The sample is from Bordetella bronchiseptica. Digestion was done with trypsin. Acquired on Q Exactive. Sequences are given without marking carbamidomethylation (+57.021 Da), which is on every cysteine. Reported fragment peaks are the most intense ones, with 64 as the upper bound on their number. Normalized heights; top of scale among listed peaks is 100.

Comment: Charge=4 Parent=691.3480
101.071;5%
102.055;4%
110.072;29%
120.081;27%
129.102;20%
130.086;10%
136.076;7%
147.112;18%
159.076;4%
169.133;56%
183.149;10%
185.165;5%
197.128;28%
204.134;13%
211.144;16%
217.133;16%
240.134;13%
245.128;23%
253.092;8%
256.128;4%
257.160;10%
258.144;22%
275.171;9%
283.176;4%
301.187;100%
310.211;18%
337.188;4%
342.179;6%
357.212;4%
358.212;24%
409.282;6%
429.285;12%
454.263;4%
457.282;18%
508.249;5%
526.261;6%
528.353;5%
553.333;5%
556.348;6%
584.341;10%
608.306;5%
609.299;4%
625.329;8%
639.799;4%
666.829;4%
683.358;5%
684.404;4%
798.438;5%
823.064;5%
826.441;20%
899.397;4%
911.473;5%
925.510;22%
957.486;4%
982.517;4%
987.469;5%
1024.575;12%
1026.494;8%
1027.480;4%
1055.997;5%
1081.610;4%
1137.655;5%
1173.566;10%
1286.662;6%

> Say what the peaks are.
147.112: y1, 275.171: y2, 683.358: y5, 342.179: y5^2+, 911.473: y7, 1026.494: y8, 1173.566: y9, 1286.662: y10, 987.469: y17^2+, 1055.997: y18^2+, 823.064: y22^3+, 197.128: b2, 454.263: b5, 553.333: b6, 129.102: y1-18, 130.086: y1-17, 257.160: y2-18, 258.144: y2-17, 169.133: a2, 357.212: internal VGTV, 101.071: imm(Q), 102.055: imm(E), 110.072: imm(H), 120.081: imm(F)

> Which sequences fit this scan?
* VPVGTVVHDADTGEVLFDLDRHDQK, secure
Apparently also in the isolation window: FPLVVGANPSVPGK, charge 2, m/z 691.40; its peaks: 204.134: y2, 245.128: b2, 301.187: y3, 358.212: b3, 457.282: b4, 556.348: b5, 584.341: y6, 684.404: b7, 826.441: y9, 925.510: y10, 1024.575: y11, 1081.610: b11, 1137.655: y12